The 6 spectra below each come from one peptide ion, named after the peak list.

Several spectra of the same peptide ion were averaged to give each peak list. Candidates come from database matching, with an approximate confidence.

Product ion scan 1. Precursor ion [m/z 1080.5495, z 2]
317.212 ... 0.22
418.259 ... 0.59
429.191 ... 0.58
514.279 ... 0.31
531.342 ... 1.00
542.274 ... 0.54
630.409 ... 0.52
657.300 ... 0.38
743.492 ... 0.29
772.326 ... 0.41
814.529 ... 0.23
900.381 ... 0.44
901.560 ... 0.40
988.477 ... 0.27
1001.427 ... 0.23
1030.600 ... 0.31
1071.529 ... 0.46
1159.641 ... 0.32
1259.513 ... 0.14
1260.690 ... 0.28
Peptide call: IAEDIDDQTEESALVITGIK, 0.99
Mods: none
Formula: C92H154N22O37
Calculated monoisotopic mass: 2159.0845 Da
Peak labels:
ion	m/z
y3	317.21
y4	418.26
b4	429.19
a5	514.28
y5	531.34
b5	542.27
y6	630.41
b6	657.30
y7	743.49
b7	772.33
y8	814.53
b8	900.38
y9	901.56
y18^2+	988.48
b9	1001.43
y10	1030.60
p-H2O^2+	1071.53
y11	1159.64
b11	1259.51
y12	1260.69

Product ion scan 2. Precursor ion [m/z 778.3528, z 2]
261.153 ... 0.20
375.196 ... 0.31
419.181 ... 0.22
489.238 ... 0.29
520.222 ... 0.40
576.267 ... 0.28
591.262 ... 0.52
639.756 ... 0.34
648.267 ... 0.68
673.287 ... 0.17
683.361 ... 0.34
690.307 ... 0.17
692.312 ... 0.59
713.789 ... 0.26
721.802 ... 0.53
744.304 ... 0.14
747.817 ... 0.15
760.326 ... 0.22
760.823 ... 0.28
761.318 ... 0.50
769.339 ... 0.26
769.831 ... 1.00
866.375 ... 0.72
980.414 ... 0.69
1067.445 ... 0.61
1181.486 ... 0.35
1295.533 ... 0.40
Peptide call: IFNNSNSSTATDER, 0.99
Mods: none
Formula: C62H98N20O27
Calculated monoisotopic mass: 1554.6910 Da
Peak labels:
ion	m/z
b2	261.15
b3	375.20
y3	419.18
b4	489.24
y4	520.22
b5	576.27
y5	591.26
y12-NH3^2+	639.76
y12^2+	648.27
b6-NH3	673.29
b6	690.31
y6	692.31
y13^2+	721.80
b7-NH3	760.33
y7-H2O	761.32
p-H2O^2+	769.34
p-NH3^2+	769.83
y8	866.38
y9	980.41
y10	1067.45
y11	1181.49
y12	1295.53

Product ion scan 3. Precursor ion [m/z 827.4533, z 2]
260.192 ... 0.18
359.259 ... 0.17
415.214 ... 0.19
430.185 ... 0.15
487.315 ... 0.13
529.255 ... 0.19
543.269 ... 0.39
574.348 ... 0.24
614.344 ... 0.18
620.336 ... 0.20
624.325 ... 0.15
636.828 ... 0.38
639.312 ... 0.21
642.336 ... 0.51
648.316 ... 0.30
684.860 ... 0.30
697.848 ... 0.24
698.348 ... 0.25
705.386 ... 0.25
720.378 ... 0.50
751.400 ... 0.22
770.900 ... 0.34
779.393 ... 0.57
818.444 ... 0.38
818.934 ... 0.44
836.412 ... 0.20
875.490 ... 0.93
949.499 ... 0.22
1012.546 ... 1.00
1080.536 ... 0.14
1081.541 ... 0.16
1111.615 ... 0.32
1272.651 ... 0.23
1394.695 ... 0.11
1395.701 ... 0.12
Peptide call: ITAEQVHGLMSQVIK, 0.99
Mods: none
Formula: C72H124N20O22S
Calculated monoisotopic mass: 1652.8920 Da
Peak labels:
ion	m/z
y2	260.19
y3	359.26
b4	415.21
int TAEQ	430.19
y4	487.32
b5	543.27
y5	574.35
a6	614.34
y11^2+	620.34
b6-H2O	624.33
b12-H2O^2+	639.31
b6	642.34
b12^2+	648.32
y12^2+	684.86
b13^2+	697.85
b13^2+ isotope	698.35
y6	705.39
y13^2+	720.38
a7	751.40
y14^2+	770.90
b7	779.39
p-H2O^2+	818.44
p-NH3^2+	818.93
b8	836.41
y8	875.49
b9	949.50
y9	1012.55
b10	1080.54
b10 isotope	1081.54
y10	1111.62
b13	1394.70
b13 isotope	1395.70

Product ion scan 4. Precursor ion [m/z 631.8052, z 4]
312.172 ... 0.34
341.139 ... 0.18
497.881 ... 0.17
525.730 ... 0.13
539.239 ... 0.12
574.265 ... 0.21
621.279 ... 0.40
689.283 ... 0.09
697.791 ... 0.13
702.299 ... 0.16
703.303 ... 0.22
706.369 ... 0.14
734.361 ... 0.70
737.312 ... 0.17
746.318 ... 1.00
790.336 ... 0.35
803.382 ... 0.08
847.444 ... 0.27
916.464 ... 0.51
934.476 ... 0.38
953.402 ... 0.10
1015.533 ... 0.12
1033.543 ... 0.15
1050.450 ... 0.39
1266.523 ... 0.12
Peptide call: KAEEYLLSVPQDTPYSEFN[+0.9840]HR, 0.99
Mods: deamidation on N19
Formula: C113H166N28O38
Calculated monoisotopic mass: 2523.1918 Da
Protein's organism: Zea mays
Peak labels:
ion	m/z
y2	312.17
int PQD	341.14
y12^3+	497.88
y8^2+	525.73
int PQDTP	539.24
y4	574.27
b5	621.28
y11-NH3^2+	689.28
y11^2+	697.79
int PQDTPY	702.30
y5	703.30
a6	706.37
b6	734.36
y12-H2O^2+	737.31
y12^2+	746.32
y6	790.34
b7	847.44
b8-H2O	916.46
b8	934.48
y7	953.40
b9-H2O	1015.53
b9	1033.54
y8	1050.45
y10	1266.52

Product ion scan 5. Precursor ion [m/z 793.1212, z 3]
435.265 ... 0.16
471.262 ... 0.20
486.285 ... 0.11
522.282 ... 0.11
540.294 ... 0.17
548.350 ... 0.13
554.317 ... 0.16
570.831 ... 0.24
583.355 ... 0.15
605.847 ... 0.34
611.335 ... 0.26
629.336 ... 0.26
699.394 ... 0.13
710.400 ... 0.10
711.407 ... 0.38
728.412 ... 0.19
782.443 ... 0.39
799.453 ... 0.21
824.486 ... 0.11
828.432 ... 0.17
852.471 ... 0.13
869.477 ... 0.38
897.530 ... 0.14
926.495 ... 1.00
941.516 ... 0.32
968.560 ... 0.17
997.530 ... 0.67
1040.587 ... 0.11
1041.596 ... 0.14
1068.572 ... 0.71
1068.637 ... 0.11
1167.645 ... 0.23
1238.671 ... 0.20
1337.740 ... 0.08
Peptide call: LETTLAVAAAVVAVAAGSAYLFLR, 0.99
Mods: none
Formula: C110H181N27O31
Calculated monoisotopic mass: 2376.3417 Da
Peak labels:
ion	m/z
y3	435.27
b5-H2O	540.29
y4	548.35
b6-H2O	611.34
b6	629.34
b7-H2O	710.40
y5	711.41
b7	728.41
y6	782.44
b8	799.45
b9-H2O	852.47
y7	869.48
y8	926.50
b10	941.52
y9	997.53
b11	1040.59
b11 isotope	1041.60
y10	1068.57
y11	1167.65
y12	1238.67
y13	1337.74

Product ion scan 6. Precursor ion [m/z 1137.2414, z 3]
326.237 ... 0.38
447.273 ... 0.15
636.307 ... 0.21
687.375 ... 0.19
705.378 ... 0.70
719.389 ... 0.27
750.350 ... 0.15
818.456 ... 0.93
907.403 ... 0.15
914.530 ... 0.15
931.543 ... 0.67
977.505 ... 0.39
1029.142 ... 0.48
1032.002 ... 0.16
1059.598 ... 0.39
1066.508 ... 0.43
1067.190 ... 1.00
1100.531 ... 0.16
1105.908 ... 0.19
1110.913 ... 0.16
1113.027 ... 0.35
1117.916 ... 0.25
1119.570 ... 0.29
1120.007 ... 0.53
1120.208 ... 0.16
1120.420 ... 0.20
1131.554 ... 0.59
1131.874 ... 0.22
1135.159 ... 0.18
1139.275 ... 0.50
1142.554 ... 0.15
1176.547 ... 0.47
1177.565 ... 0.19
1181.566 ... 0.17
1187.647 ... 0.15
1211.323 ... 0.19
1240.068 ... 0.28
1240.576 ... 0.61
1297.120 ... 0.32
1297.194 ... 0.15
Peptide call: IVLYDTLIQQC[+57.0215]SNEDEIVSVIAHELGHWK, 0.90
Mods: carbamidomethylation on C11
Formula: C152H237N39O48S
Calculated monoisotopic mass: 3408.7024 Da
Peak labels:
ion	m/z
b3	326.24
b6-H2O	687.38
b6	705.38
b7	818.46
b8	931.54
y8	977.51
y18^2+	1032.00
b9	1059.60
y27^3+	1066.51
p-NH3^3+	1131.55
p-NH3^3+ isotope	1131.87
b10	1187.65
y21^2+	1240.07
y21^2+ isotope	1240.58

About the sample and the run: The sample under study is from Zea mays. Dissociation method: CID.